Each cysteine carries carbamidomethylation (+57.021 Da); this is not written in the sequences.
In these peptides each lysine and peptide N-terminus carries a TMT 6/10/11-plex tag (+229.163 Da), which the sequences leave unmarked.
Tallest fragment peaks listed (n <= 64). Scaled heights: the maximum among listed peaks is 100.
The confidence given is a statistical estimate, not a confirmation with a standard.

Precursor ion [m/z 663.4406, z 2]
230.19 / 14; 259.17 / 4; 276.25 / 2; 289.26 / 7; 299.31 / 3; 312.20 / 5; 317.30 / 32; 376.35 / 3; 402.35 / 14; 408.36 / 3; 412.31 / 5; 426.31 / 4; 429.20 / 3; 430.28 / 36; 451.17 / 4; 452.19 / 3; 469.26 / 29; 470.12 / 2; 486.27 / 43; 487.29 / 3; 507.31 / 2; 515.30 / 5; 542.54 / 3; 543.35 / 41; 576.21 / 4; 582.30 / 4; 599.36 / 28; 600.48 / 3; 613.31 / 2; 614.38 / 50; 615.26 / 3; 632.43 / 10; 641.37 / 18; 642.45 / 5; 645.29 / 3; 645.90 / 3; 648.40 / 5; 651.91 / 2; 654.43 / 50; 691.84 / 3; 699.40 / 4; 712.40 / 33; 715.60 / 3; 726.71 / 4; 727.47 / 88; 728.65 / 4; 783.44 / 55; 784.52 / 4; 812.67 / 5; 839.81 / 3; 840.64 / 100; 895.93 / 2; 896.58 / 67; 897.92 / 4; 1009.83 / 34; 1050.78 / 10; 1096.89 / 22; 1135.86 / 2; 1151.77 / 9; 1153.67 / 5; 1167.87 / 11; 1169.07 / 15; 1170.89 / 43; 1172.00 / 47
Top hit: SILALLPLTR (secure, 99%)
Modified residues: only the fixed ones; Formula: C59[13C]4H113N14[15N]O15; Calculated monoisotopic mass: 1324.8645 Da; Intensity explained: 74%; Source protein: Narbonolide/10-deoxymethynolide synthase PikA1 (PAPYR_8948, A0ABQ8U9J5); Residues: 270-279; Measured neutral mass: 1324.867 Da
Annotation:
230.19 / 14 ?; 259.17 / 4 y2-NH3+; 276.25 / 2 y2+; 289.26 / 7 a1+; 299.31 / 3 ?; 312.20 / 5 ?; 317.30 / 32 b1+; 376.35 / 3 ?; 402.35 / 14 a2+; 408.36 / 3 ?; 412.31 / 5 b2-H2O+; 426.31 / 4 ?; 429.20 / 3 ?; 430.28 / 36 b2+; 451.17 / 4 ?; 452.19 / 3 ?; 469.26 / 29 y4-NH3+; 470.12 / 2 y4-NH3+ M+1; 486.27 / 43 y4+; 487.29 / 3 y4+ M+1; 507.31 / 2 ?; 515.30 / 5 a3+; 542.54 / 3 ?; 543.35 / 41 b3+; 576.21 / 4 ?; 582.30 / 4 y5-NH3+; 599.36 / 28 y5+; 600.48 / 3 y5+ M+1; 613.31 / 2 ?; 614.38 / 50 b4+; 615.26 / 3 b4+ M+1; 632.43 / 10 ?; 641.37 / 18 ?; 642.45 / 5 ?; 645.29 / 3 ?; 645.90 / 3 ?; 648.40 / 5 ?; 651.91 / 2 ?; 654.43 / 50 parent-H2O++; 691.84 / 3 ?; 699.40 / 4 ?; 712.40 / 33 y6+; 715.60 / 3 ?; 726.71 / 4 ?; 727.47 / 88 b5+; 728.65 / 4 b5+ M+1; 783.44 / 55 y7+; 784.52 / 4 y7+ M+1; 812.67 / 5 ?; 839.81 / 3 ?; 840.64 / 100 b6+; 895.93 / 2 ?; 896.58 / 67 y8+; 897.92 / 4 ?; 1009.83 / 34 y9+; 1050.78 / 10 b8+; 1096.89 / 22 ?; 1135.86 / 2 ?; 1151.77 / 9 b9+; 1153.67 / 5 ?; 1167.87 / 11 ?; 1169.07 / 15 ?; 1170.89 / 43 ?; 1172.00 / 47 ?

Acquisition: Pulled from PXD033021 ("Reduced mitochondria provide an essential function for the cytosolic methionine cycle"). Species: Paratrimastix pyriformis. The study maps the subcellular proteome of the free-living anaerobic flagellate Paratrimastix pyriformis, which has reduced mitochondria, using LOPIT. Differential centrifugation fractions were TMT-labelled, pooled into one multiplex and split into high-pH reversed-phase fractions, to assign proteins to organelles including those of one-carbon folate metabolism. Sample conditions: material: cells; tmt channels: differential centrifugation subcellular fractions (LOPIT). Cleavage enzyme: trypsin. The fragmentation method was CID, and the measurements were made on Orbitrap Fusion. MS2 resolution: low (0.5 m/z tolerance).